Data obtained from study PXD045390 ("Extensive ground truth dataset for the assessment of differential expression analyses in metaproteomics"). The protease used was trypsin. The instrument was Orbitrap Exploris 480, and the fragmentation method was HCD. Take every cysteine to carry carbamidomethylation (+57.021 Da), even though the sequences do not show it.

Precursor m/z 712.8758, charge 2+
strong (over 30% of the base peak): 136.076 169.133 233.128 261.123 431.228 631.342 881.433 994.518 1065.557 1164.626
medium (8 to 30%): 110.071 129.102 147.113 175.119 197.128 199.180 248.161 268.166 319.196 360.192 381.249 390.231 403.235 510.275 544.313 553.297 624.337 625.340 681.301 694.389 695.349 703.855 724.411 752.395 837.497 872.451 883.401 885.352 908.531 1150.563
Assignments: y1 at 147.11, y2 at 248.16, y3 at 319.20, y4 at 390.23, y5 at 553.30, y6 at 624.34, y7 at 752.40, y8 at 881.43, y9 at 994.52, y10 at 1065.56, y11 at 1164.63, y12++ at 631.34, b2 at 261.12, b3 at 360.19, b4 at 431.23, b5 at 544.31, b8 at 872.45, y1-H2O at 129.10, a2 at 233.13, a4 at 403.24, internal PV-CO at 169.13, internal PV at 197.13, internal PVA at 268.17, internal PVAI at 381.25, imm. Y at 136.08
Likeliest peptide: YPVAIEQAYAATK (confidence 99%)
Molecular formula: C66H101N15O20; Intensity explained: 78%; Cleavages seen: 12 of 12; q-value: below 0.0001; Measured neutral mass: 1423.737 Da